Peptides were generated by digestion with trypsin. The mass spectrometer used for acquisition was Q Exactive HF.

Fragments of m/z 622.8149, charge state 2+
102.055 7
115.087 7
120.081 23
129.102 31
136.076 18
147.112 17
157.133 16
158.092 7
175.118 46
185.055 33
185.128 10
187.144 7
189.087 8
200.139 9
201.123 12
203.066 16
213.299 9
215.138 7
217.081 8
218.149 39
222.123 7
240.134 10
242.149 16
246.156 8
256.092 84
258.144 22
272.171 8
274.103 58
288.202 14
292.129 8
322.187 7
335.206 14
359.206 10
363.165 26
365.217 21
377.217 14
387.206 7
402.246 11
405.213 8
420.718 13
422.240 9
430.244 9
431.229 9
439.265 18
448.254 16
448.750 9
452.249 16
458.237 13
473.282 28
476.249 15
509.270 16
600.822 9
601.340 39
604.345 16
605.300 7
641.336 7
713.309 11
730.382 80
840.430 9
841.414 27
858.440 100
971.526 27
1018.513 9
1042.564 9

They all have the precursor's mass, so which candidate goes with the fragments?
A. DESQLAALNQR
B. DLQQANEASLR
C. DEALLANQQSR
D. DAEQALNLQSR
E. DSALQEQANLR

Option: E; peptide: DSALQEQANLR.

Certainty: 99%
Fragment matches:
  175.118 y1 +R
  288.202 y2 +L
  402.246 y3 +N
  473.282 y4 +A
  601.340 y5 +Q
  730.382 y6 +E
  858.440 y7 +Q
  971.526 y8 +L
  1042.564 y9 +A
  203.066 b2 +DS
  274.103 b3 +A
  158.092 y1-NH3
  840.430 y7-H2O
  841.414 y7-NH3
  420.718 y7-H2O++
  185.055 b2-H2O
  256.092 b3-H2O
  157.133 AL-CO internal
  185.128 AL internal
  242.149 LQ internal
  102.055 E immonium